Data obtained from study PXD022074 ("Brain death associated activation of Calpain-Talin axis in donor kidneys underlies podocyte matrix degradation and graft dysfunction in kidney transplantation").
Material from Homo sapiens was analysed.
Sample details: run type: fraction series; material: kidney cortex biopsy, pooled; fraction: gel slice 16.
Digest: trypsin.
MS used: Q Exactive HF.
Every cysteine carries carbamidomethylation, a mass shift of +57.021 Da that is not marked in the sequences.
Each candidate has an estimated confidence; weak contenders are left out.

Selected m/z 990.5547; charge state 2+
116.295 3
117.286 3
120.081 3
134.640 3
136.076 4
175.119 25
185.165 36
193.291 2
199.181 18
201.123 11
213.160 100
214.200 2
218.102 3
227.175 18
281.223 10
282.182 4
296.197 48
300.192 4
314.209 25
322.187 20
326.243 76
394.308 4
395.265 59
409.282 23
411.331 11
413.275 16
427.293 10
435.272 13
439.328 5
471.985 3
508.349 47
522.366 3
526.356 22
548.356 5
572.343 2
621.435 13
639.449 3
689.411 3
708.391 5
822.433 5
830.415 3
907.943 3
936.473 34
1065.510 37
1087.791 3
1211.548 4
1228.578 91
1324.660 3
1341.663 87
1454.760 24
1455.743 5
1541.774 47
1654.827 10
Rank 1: LVLISIIYENNCLIFR - 99%
Mods: only the fixed ones
Chemical formula: C92H150N22O24S
Calculated monoisotopic mass: 1979.0914 Da
Explained intensity: 85%
Cleavages seen: 14 of 15
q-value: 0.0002
Species: Homo sapiens
Measured neutral mass: 1979.095 Da
Order not shown by the fragments: L1-V2
Peak assignments: 120.081 (immonium F), 136.076 (immonium Y), 175.119 (y1), 185.165 (a2), 199.181 (internal LI-28), 201.123 (internal IS), 213.160 (b2), 227.175 (internal LI), 296.197 (internal LIS-18), 314.209 (internal LIS), 322.187 (y2), 326.243 (b3), 411.331 (a4), 413.275 (internal VLIS), 427.293 (internal LISI), 435.272 (y3), 439.328 (b4), 508.349 (b5-18), 526.356 (b5), 548.356 (y4), 621.435 (b6-18), 639.449 (b6), 708.391 (y5), 822.433 (y6), 936.473 (y7), 1065.510 (y8), 1211.548 (y9-17), 1228.578 (y9), 1341.663 (y10), 1454.760 (y11), 1541.774 (y12)